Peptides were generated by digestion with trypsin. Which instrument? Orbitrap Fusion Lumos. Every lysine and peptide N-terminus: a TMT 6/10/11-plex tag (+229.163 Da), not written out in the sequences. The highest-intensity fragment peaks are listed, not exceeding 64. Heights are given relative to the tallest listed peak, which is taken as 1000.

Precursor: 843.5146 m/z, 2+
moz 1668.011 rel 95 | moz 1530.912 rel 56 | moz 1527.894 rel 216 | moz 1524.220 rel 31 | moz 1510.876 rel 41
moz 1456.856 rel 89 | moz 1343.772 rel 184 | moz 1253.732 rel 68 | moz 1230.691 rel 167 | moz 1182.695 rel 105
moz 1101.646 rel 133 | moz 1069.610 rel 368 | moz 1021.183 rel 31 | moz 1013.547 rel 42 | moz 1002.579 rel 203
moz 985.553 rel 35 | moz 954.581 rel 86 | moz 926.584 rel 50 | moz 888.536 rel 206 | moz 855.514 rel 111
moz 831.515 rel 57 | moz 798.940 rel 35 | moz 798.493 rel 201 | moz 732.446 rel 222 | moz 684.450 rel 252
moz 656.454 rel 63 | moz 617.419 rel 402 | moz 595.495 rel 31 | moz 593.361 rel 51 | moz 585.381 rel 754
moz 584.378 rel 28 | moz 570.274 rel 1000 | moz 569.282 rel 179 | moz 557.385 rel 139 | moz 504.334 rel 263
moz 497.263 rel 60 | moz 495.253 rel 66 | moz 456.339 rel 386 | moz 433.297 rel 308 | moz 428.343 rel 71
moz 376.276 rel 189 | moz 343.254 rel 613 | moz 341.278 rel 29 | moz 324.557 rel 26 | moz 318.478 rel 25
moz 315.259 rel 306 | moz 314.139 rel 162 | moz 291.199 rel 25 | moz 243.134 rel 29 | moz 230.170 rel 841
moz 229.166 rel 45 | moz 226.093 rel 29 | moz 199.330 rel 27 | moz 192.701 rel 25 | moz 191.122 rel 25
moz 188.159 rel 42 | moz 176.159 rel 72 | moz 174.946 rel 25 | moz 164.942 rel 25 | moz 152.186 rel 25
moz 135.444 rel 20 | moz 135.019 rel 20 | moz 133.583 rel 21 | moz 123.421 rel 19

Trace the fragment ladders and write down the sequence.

Given a precursor m/z of 843.5146 and a charge of 2+, the neutral mass equals 1685.015 Da.

The y-ion series, read from the C-terminus, with a start of 19.018 (water plus a proton):
y1 376.276: +357.258 = K(+229.16)
y2 433.297: +57.021 = G
y3 504.334: +71.037 = A
y4 617.419: +113.085 = L/I
y5 732.446: +115.027 = D
y6 831.515: +99.069 = V
y7 888.536: +57.021 = G
y8 1002.579: +114.043 = N
y9 1101.646: +99.067 = V
y10 1230.691: +129.045 = E
y11 1343.772: +113.081 = L/I
Spacing between the final y ion and MH+: 342.25 = L/I with the terminal +229.16

b series (read from the N-terminus; start 1.007, a proton):
b1 343.254: +342.247 = L/I with the terminal +229.16
b2 456.339: +113.085 = L/I
b3 585.381: +129.042 = E
b4 684.450: +99.069 = V
b5 798.493: +114.043 = N
b6 855.514: +57.021 = G
b7 954.581: +99.067 = V
b8 1069.610: +115.029 = D
b9 1182.695: +113.085 = L/I
b10 1253.732: +71.037 = A
Gap from the last b ion to MH+ - H2O: 414.28 = possibly G + K(+229.16)

The matching sequence is LIEVNGVDLAGK, which has a calculated mass of 1685.013 Da. The masses do not tell L from I, so that choice is not read from the ladders.

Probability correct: 99%
Fragment annotation: 230.170 (intact tag); 243.134 (int(IE)); 315.259 (a1+); 343.254 (b1+); 376.276 (y1+); 428.343 (a2+); 433.297 (y2+); 456.339 (b2+); 504.334 (y3+); 557.385 (a3+); 585.381 (b3+); 617.419 (y4+); 656.454 (a4+); 684.450 (b4+); 732.446 (y5+); 798.493 (b5+); 831.515 (y6+); 855.514 (b6+); 888.536 (y7+); 926.584 (a7+); 954.581 (b7+); 985.553 (y8-NH3+); 1002.579 (y8+); 1069.610 (b8+); 1101.646 (y9+); 1182.695 (b9+); 1230.691 (y10+); 1253.732 (b10+); 1343.772 (y11+)